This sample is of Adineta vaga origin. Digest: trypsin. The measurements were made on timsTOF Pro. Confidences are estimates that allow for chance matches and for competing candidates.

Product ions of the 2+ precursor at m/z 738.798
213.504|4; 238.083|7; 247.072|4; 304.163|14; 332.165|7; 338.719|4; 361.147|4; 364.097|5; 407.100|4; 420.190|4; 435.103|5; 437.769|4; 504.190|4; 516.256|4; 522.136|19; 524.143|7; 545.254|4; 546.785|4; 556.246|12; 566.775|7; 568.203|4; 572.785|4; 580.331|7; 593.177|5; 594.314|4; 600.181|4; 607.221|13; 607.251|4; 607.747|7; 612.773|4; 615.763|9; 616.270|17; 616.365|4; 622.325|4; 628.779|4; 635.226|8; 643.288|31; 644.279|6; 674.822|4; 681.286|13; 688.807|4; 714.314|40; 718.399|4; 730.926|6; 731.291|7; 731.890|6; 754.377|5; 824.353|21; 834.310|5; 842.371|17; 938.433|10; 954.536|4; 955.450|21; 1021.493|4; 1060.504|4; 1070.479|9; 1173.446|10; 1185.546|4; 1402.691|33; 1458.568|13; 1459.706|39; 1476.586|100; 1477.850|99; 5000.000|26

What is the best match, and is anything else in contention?
1. DMC(cam)DLQASHDER: high

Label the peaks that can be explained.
[(247.072, "b2"), (304.163, "y2"), (407.100, "b3"), (522.136, "b4"), (556.246, "y4"), (607.221, "a5"), (607.251, "y10-NH3^2"), (615.763, "y10^2"), (635.226, "b5"), (643.288, "y5"), (681.286, "y11^2"), (714.314, "y6"), (824.353, "y7-H2O"), (834.310, "b7"), (842.371, "y7"), (938.433, "y8-NH3"), (955.450, "y8"), (1070.479, "y9"), (1173.446, "b10"), (1476.586, "precursor")]

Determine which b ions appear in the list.
b2, b3, b4, b5, b7 and b10.